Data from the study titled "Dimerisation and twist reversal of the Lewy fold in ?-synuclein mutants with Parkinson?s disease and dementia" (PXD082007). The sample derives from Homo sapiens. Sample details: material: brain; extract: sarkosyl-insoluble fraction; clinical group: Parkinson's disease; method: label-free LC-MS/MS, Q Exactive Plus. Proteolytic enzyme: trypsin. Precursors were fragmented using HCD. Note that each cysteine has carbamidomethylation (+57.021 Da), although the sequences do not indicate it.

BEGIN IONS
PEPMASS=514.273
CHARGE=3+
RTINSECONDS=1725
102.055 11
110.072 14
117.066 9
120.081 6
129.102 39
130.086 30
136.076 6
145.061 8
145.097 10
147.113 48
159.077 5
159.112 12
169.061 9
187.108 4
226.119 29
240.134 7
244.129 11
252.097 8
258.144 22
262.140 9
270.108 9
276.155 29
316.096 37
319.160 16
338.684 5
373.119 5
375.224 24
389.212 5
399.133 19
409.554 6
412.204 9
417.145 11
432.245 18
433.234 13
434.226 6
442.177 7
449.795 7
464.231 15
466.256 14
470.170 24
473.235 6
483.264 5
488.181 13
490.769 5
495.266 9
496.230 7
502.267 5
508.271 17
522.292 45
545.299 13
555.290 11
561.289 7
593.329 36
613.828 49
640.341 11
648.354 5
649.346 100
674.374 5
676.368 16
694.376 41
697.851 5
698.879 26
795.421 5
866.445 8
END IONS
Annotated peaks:
147.113  y1 +K
262.140  y2 +D
319.160  y3 +G
432.245  y4 +L
561.289  y5 +E
674.374  y6 +L
545.299  y10 2+
613.828  y11 2+ +H
649.346  y12 2+ +A
433.234  y12 3+
698.879  y13 2+ +V
466.256  y13 3+
495.266  y14 3+ +S
145.061  b2 +GS
244.129  b3 +V
434.226  b9 2+
490.769  b10 2+ +L
555.290  b11 2+ +E
640.341  b13 2+ +LG
697.851  b14 2+ +D
129.102  y1-H2O
130.086  y1-NH3
226.119  b3-H2O
117.066  a2
508.271  precursor-H2O 3+
159.077  internal-TG
159.112  internal-SV-CO
187.108  internal-SV
240.134  internal-SVA-H2O
258.144  internal-SVA
102.055  immonium E
110.072  immonium H
Sequence: GSVAHRTGTLELGDK
Posterior probability: 99%
Modifications: none; Intensity explained: 57%
Likely also present: EGM(ox)TAFVEK [z=2] - y2 276.155, y3 375.224, y4 522.292, y5 593.329, y6 694.376